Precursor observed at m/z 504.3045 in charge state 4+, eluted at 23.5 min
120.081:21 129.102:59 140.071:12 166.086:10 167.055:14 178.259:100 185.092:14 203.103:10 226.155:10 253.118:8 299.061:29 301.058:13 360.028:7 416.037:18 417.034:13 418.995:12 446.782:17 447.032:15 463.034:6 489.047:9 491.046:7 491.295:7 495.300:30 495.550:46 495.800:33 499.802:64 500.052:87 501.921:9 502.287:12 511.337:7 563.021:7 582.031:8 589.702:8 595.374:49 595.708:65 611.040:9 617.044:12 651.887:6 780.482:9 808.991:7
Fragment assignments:
mz,ion
166.086,y1 +F
253.118,y2 +S
651.887,y10++
563.021,y13+++ +KKK
595.374,y14+++ +P
446.782,y14++++
617.044,b15+++
491.295,y4-H2O
808.991,b13-NH3++
203.103,a2
499.802,precursor-H2O++++
500.052,precursor-NH3++++
120.081,imm F
447.032,y14++++ M+1
595.708,y14+++ M+1
Candidate sequences: {"ETPKKKKKRFSFKKSF": "90%"}
Formula: C95H156N26O22
Calculated monoisotopic mass: 2013.1888 Da
Backbone bonds with an ion: 5 of 15
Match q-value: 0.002
Neutral mass: 2013.189 Da
Residues the ladder does not order: E1-T2, K7-K14

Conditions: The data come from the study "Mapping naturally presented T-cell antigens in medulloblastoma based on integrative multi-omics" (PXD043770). Sample from Homo sapiens. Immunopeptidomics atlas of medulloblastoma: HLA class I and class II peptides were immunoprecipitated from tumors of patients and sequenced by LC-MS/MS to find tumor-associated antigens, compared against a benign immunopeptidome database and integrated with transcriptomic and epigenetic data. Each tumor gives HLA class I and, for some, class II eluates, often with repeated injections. A protease was not used on the sample before the peptides were measured. Instrument = Orbitrap Fusion Lumos; fragmentation = HCD.